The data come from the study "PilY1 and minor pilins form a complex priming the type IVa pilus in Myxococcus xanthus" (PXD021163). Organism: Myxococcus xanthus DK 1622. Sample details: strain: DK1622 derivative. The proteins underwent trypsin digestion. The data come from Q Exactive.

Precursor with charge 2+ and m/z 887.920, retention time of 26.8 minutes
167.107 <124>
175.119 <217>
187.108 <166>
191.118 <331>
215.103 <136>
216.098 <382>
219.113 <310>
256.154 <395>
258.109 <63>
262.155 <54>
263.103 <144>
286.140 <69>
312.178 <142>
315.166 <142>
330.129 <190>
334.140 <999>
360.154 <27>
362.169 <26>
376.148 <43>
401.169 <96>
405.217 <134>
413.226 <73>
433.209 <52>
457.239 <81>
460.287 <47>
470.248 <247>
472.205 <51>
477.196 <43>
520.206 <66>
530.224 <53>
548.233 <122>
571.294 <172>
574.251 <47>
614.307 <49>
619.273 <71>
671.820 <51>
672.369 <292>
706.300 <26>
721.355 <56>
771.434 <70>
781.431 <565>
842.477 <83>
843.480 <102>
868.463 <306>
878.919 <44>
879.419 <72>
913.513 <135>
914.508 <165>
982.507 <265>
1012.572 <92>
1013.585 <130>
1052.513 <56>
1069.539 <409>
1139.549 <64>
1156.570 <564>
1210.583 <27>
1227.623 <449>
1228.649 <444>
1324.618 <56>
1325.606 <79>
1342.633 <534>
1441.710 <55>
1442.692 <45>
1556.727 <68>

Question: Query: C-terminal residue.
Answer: R, arginine.

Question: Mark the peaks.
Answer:
* 334.140 = b(3)+
* 781.431 = y(7)+
* 1156.570 = y(11)+
* 1342.633 = y(13)+
* 1069.539 = y(10)+
* 191.118 = a(2)+
* 219.113 = b(2)+
* 868.463 = y(8)+
* 982.507 = y(9)+
* 470.248 = y(4)+
* 175.119 = y(1)+
* 330.129 = int(DVD)
* 571.294 = y(5)+
* 187.108 = int(DV-CO)
* 263.103 = int(FD)
* 312.178 = y(2)+
* 215.103 = int(DV)
* 548.233 = b(5)+
* 401.169 = int(DVDA)
* 1325.606 = y(13)-NH3+
* 413.226 = y(3)+
* 879.419 = precursor-H2O++ 13C
* 619.273 = b(6)+
* 286.140 = int(VDA)
* 1556.727 = y(15)+
* 1139.549 = y(11)-NH3+
* 721.355 = y(14)++
* 1324.618 = y(13)-H2O+
* 1052.513 = y(10)-NH3+
* 1441.710 = y(14)+
* 530.224 = b(5)-H2O+
* 433.209 = b(4)+
* 671.820 = y(13)++
* 614.307 = y(12)++
* 878.919 = precursor-H2O++
* 477.196 = int(FDVD)
* 376.148 = int(SSNS)
* 1210.583 = y(12)-NH3+
* 360.154 = int(ASSN)
* 706.300 = b(7)+
* 362.169 = int(FDV)

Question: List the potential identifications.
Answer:
- AFDVDASSNSPLTGTHR [very strong]

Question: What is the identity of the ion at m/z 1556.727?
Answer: m/z 1556.727 is due to y(15)+, that is, the last 15 residues (DVDASSNSPLTGTHR), charge 1+.

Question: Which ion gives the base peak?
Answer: The signal at m/z 334.140 corresponds to b(3)+, namely the first 3 residues (AFD), charge 1+.

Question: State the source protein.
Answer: Outer membrane protein beta-barrel domain-containing protein (MXAN_4092, Q1D503), residues 225 to 241.